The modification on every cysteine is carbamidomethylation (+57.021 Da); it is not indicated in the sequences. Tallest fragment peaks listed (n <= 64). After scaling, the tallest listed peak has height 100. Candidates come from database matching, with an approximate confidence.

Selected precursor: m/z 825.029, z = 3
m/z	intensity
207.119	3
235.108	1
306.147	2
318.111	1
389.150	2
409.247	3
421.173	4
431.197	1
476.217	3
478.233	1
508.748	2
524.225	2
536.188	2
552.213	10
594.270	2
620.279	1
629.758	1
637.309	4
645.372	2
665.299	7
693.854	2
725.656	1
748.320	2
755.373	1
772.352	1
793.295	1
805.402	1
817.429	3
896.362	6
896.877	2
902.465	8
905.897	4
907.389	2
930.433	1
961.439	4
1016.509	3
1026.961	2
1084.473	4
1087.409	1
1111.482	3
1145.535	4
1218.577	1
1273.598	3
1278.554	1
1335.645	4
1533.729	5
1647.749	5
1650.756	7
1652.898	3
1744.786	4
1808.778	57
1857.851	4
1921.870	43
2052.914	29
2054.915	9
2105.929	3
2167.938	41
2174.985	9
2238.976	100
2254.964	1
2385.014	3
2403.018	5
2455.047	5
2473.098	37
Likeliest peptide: AYADMICDM[+15.9949]LGAENPCHVYVK, high
Mods: oxidation on M9
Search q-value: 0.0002
Neutral mass: 2472.065 Da
Residues whose order the peaks leave open: A1-Y2, C7-D8, G11-A12, H17-V18, Y19-K21
Peak identities:
- b2, 235.11
- b3, 306.15
- int. ADM, 318.11
- int. ICD, 389.15
- y3, 409.25
- b4, 421.17
- int. ADMI, 431.20
- y8^2, 508.75
- int. ICDM[+15.9949], 536.19
- b5, 552.21
- y11^2, 637.31
- y5, 645.37
- b6, 665.30
- y12^2, 693.85
- y6, 805.40
- y7, 902.47
- y16^2, 961.44
- y8, 1016.51
- y17^2, 1026.96
- y18^2, 1084.47
- b9, 1087.41
- y19-17^2, 1111.48
- y9, 1145.54
- y11, 1273.60
- y13, 1533.73
- y15-64, 1744.79
- y15, 1808.78
- y16, 1921.87
- y17, 2052.91
- y18, 2167.94
- y19-64, 2174.99
- y19, 2238.98
- y20-17, 2385.01

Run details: This one is from Phytophthora nicotianae. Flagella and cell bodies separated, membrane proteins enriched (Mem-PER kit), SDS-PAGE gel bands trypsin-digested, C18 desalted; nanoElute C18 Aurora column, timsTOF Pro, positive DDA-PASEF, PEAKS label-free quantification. Sample conditions: material: zoospore flagella membrane fraction; time: zoospore stage; medium: V8 liquid medium, then 2% water agar for 7 days, zoospores released in water; extract: membrane-enriched (Mem-PER), SDS-PAGE gel band in-gel tryptic digest. The protease here was trypsin. Instrument | timsTOF Pro.